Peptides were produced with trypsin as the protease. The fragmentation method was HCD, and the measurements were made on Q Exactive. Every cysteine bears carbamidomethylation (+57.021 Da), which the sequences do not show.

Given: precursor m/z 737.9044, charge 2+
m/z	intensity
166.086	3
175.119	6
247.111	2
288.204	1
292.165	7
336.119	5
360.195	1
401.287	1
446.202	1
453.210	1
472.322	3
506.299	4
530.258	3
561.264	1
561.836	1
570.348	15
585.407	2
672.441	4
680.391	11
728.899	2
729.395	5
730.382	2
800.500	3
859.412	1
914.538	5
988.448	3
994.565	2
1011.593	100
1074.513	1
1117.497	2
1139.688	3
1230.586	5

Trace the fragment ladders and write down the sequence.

The neutral mass of the precursor (m/z 737.9044, 2+) is 1473.794 Da.

y series, read from the C-terminus, starting from water plus a proton (19.018):
y1 175.119: +156.101 = R
y2 288.204: +113.085 = L/I
y3 401.287: +113.083 = L/I
y4 472.322: +71.035 = A
y5 585.407: +113.085 = L/I
y6 672.441: +87.034 = S
y7 800.500: +128.059 = Q
y8 914.538: +114.038 = N
y9 1011.593: +97.055 = P
y10 1139.688: +128.095 = K
From the last y ion to the intact peptide (MH+): 335.11 = a gap, not read here

b series | from N-terminus | start H+ (1.007):
b(n) 336.119: +335.112 = a gap, not read here
b(n) 561.264: +225.145 = a gap that could be K + P
b(n) 1074.513: +513.249 = a gap, not read here
How far from the last b ion to MH+ minus water? 382.28 = a gap, not read here

Result: <gap 335.112>KPNQSLALLR, incomplete where a mass is shown. L is written for L/I.

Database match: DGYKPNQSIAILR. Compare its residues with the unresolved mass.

335.112 = DGY (calculated 335.112)
Its calculated mass is 1473.794 Da, and the precursor gives 1473.794.

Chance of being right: 0.99
Annotation: y1 175.119, y2 288.204, y3 401.287, y4 472.322, y5 585.407, y6 672.441, y7 800.500, y8 914.538, y9 1011.593, y9^2 506.299, y10 1139.688, y10^2 570.348, y12^2 680.391, b3 336.119, b5 561.264, b10 1074.513, y9-NH3 994.565, y10-NH3^2 561.836, b4-H2O 446.202, p-H2O^2 728.899, p-NH3^2 729.395, int. YK 292.165